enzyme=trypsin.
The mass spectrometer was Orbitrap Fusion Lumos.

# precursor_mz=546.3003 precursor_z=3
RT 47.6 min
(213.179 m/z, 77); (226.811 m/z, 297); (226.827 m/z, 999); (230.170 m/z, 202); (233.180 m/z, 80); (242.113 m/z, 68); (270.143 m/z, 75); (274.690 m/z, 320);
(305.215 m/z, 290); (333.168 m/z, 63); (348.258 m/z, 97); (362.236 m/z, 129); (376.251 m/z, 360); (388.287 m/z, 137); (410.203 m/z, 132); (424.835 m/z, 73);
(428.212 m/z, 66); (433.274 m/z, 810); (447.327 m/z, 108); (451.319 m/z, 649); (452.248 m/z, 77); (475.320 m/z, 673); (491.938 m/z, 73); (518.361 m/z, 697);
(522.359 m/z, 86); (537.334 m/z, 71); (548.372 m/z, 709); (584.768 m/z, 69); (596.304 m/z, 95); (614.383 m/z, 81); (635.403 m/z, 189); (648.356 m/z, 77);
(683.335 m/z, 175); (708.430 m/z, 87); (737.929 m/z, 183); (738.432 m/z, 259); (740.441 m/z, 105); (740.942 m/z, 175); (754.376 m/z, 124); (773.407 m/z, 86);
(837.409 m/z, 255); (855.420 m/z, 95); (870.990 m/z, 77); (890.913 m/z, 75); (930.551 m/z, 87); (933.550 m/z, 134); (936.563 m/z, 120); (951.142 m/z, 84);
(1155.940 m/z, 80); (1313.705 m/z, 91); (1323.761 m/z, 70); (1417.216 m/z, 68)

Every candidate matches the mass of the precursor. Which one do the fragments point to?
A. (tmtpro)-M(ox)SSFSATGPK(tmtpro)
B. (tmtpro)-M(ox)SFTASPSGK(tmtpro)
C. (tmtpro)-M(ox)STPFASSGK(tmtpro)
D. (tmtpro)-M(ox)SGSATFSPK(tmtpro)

D: (tmtpro)-M(ox)SGSATFSPK(tmtpro).

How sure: 0.99
Fragment annotation: 274.690: y(2)^2; 305.215: tag ion; 451.319: y(1); 452.248: b(1); 548.372: y(2); 596.304: b(3); 635.403: y(3); 683.335: b(4); 754.376: b(5); 837.409: b(6)-H2O; 855.420: b(6)